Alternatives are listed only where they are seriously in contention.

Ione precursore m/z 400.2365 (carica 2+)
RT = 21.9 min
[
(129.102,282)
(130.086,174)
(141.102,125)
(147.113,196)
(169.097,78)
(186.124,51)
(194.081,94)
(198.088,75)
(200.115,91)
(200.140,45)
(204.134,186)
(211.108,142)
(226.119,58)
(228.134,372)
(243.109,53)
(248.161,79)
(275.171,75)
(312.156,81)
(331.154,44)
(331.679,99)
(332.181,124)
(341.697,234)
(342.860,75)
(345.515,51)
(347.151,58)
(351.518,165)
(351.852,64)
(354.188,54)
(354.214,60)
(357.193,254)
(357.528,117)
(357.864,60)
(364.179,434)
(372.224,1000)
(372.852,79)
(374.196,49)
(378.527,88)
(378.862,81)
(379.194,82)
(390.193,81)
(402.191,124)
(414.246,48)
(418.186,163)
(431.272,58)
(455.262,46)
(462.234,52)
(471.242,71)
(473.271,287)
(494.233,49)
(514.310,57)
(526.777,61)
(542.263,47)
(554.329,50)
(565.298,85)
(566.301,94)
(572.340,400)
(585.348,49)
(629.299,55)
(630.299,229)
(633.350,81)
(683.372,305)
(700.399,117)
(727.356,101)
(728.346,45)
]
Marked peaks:
147.113 y1 +K
204.134 y2 +G
275.171 y3 +A
372.224 y4 +P
473.271 y5 +T
572.340 y6 +V
700.399 y7 +Q
228.134 b2 +VQ
129.102 y1-H2O
130.086 y1-NH3
186.124 y2-H2O
354.214 y4-H2O
455.262 y5-H2O
554.329 y6-H2O
683.372 y7-NH3
341.697 y7-H2O²⁺
211.108 b2-NH3
200.140 a2
141.102 internal-PA-CO
169.097 internal-PA
226.119 internal-PAG
Best match: VQVTPAGK
Confidence in the match: 0.99
Modified residues: none | Formula: C35H62N10O11 | Cleavages seen: 7 of 7 | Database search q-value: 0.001 | Neutral mass: 798.458 Da

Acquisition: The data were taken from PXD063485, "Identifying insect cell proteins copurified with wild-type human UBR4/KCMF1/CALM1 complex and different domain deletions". Sample source (organism): Trichoplusia ni. Sample details: strain: High Five cells; material: purified recombinant human UBR4/KCMF1/CALM1 complex with copurified insect proteins; extract: HisTrap affinity and size-exclusion purification. Protein cleavage by trypsin. Fragmentation was carried out by HCD, with Orbitrap Exploris 480 as the instrument.